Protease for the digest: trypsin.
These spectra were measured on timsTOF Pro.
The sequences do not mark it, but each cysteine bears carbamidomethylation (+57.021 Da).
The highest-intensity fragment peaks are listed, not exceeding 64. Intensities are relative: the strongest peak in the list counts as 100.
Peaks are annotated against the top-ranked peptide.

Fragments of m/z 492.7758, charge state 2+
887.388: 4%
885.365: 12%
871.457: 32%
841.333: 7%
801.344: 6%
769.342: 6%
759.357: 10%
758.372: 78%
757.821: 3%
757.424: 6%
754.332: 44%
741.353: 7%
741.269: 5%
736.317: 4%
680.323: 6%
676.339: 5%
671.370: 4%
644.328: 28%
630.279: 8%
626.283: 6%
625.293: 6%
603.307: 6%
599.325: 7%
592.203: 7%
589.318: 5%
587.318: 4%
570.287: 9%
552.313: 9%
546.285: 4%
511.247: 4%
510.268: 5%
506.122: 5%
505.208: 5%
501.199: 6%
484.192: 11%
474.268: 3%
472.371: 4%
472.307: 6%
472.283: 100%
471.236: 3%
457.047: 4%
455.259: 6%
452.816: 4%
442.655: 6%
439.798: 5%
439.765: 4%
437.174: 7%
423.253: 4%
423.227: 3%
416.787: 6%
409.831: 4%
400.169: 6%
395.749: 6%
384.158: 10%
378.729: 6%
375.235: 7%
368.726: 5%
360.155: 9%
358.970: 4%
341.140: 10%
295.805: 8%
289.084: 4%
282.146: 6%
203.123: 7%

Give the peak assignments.
375.24: y3 +TVR
472.28: y4 +P
587.32: y5 +D
644.33: y6 +G
758.37: y7 +N
871.46: y8 +L
455.26: y4-NH3
570.29: y5-NH3
741.35: y7-NH3

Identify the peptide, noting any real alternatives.
ILNGDPTVR (confidence 0.99)

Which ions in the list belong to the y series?
y3, y4, y5, y6, y7 and y8.

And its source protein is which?
Peroxisomal carnitine O-octanoyltransferase (CROT, O19094), residues 297 to 305.